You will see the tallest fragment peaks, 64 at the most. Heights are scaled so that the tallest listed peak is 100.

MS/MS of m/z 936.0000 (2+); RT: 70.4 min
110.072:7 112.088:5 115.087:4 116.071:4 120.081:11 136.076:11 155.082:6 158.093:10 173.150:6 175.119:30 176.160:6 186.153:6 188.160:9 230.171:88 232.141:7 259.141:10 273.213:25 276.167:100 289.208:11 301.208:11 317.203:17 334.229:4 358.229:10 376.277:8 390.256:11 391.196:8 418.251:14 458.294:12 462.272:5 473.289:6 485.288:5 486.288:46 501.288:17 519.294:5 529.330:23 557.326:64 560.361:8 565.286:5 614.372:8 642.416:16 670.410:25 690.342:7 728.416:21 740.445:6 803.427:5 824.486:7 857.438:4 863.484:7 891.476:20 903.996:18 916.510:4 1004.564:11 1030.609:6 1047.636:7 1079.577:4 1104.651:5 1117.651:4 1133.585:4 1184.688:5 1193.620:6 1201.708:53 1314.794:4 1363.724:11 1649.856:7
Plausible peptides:
1. (tmt)-STM(ox)INYLLGLEDTR [99%]
Elemental formula: C78[13C]4H136N19[15N]O27S
Theoretical neutral mass: 1869.9709 Da
Error: +7.8 ppm
Matched intensity: 49%
Protein match: Sarcalumenin (Srl, Q7TQ48)
Protein positions: 106-119
Neutral mass: 1869.985 Da
Peak labels:
* 112.088 = R-NH3 immonium
* 136.076 = Y immonium
* 158.093 = y(1)-NH3
* 175.119 = y(1)
* 230.171 = whole tag
* 259.141 = y(2)-NH3
* 276.167 = y(2)
* 289.208 = a(1)
* 317.203 = b(1)
* 390.256 = a(2)
* 391.196 = y(3)
* 418.251 = b(2)
* 501.288 = b(3)-CH4SO
* 565.286 = b(3)
* 614.372 = b(4)-CH4SO
* 690.342 = y(6)
* 728.416 = b(5)-CH4SO
* 803.427 = y(7)
* 891.476 = b(6)-CH4SO
* 903.996 = prec-CH4SO++
* 916.510 = y(8)
* 1004.564 = b(7)-CH4SO
* 1079.577 = y(9)
* 1117.651 = b(8)-CH4SO
* 1193.620 = y(10)
Probable co-eluting peptide: (tmt)-AGQAIPGPPLGPILGQR, charge 2, m/z 936.06; its peaks: b(2) 358.229, b(3) 486.288, b(4) 557.326, b(5) 670.410, y(7) 740.445, b(7) 824.486, y(10) 1047.636, y(11) 1104.651, y(12) 1201.708, y(13) 1314.794

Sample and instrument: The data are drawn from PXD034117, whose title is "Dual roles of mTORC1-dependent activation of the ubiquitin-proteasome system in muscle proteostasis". Taxon: Mus musculus. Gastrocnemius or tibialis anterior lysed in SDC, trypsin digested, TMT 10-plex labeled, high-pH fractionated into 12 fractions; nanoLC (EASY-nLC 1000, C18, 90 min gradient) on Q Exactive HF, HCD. Recorded for this sample: material: skeletal muscle. The peptides come from proteins digested with trypsin. Mass spectrometer: Q Exactive HF.